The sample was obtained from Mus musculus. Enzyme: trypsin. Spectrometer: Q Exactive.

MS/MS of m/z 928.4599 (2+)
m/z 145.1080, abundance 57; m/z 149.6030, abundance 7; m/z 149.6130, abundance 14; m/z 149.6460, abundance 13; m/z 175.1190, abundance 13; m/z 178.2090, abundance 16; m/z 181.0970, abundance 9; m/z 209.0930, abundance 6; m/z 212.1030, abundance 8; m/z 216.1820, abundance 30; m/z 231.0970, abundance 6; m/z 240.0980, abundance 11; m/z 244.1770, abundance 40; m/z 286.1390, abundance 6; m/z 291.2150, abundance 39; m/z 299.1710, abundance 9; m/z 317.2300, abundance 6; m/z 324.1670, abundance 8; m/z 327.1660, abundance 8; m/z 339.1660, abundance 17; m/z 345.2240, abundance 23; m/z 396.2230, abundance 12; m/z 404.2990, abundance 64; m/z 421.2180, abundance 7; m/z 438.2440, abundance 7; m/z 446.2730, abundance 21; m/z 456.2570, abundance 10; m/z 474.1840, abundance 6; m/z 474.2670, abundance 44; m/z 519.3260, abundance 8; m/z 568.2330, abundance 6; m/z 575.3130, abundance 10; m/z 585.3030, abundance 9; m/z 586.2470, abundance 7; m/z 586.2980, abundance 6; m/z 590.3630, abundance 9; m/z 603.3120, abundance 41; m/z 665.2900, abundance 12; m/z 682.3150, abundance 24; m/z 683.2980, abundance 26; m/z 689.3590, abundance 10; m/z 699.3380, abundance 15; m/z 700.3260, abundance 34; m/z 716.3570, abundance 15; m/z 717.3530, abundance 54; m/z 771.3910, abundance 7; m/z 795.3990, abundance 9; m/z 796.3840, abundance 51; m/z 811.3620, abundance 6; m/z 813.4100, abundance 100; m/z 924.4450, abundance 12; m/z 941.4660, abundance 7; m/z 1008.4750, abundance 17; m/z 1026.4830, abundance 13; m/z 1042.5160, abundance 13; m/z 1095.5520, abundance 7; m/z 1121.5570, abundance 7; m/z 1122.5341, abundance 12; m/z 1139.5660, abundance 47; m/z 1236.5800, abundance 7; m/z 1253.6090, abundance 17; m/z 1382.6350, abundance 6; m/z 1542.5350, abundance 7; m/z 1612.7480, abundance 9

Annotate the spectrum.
{"716.3570": "y6", "813.4100": "y7 +P", "941.4660": "y8 +Q", "1042.5160": "y9 +T", "1139.5660": "y10 +P", "1253.6090": "y11 +N", "1612.7480": "y14 +TEE", "244.1770": "b1 +[iTRAQ4plex]-V", "345.2240": "b2 +T", "474.2670": "b3 +E", "603.3120": "b4 +E", "717.3530": "b5 +N", "795.3990": "y7-H2O", "924.4450": "y8-NH3", "1121.5570": "y10-H2O", "1236.5800": "y11-NH3", "456.2570": "b3-H2O", "585.3030": "b4-H2O", "699.3380": "b5-H2O", "700.3260": "b5-NH3", "1026.4830": "b8-NH3", "216.1820": "a1", "317.2300": "a2", "446.2730": "a3", "575.3130": "a4", "689.3590": "a5", "212.1030": "int. NP", "231.0970": "int. TE", "327.1660": "int. PTQ", "438.2440": "int. PPSR", "474.1840": "int. TEEN", "682.3150": "int. PPSRED", "145.1080": "whole tag"}

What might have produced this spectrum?
1. [iTRAQ4plex]-VTEENPTQPPSREDL	99%